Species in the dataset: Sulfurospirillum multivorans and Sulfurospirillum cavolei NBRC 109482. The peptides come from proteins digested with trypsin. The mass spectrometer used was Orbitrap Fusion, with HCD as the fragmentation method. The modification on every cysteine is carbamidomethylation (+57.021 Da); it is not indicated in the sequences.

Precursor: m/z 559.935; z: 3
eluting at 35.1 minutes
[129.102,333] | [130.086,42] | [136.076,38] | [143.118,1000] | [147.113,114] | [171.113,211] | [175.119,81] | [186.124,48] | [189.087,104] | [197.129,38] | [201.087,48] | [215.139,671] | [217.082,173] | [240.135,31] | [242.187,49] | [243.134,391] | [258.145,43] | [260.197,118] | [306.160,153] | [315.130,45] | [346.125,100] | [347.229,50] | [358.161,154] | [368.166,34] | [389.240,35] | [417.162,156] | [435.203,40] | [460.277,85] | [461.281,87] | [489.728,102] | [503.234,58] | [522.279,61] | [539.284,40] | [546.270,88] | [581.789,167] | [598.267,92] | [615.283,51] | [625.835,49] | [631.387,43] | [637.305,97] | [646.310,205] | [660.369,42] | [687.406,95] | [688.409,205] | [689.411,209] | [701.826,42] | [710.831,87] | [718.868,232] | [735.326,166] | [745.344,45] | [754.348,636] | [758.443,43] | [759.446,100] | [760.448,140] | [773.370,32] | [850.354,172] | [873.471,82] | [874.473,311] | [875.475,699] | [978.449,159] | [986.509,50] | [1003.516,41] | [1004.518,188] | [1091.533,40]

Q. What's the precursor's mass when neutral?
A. That works out to 1676.783 Da: (m/z − 1.00728) × 3.

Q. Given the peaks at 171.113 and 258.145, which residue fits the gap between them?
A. The match is serine (S): gap 87.032, residue mass 87.032.

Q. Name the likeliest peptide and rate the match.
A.
#1 GISEEAIKDHYEMR	0.99

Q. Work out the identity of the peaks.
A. 143.118 (a2); 754.348 (y12²⁺); 171.113 (b2); 646.310 (y10²⁺); 217.082 (int(SE)); 850.354 (y6); 581.789 (y9²⁺); 735.326 (y5); 978.449 (y7); 417.162 (y6-NH3²⁺); 306.160 (y2); 189.087 (int(SE-CO)); 489.728 (y7²⁺); 346.125 (int(SEE)); 637.305 (y10-H2O²⁺); 598.267 (y4); 546.270 (y8²⁺); 710.831 (y11²⁺); 175.119 (y1); 503.234 (y12³⁺); 242.187 (int(IK)); 201.087 (int(EA)); 745.344 (y12-H2O²⁺); 258.145 (b3); 701.826 (y11-H2O²⁺); 1091.533 (y8); 435.203 (y3); 136.076 (imm. Y); 368.166 (y5²⁺); 240.135 (b3-H2O)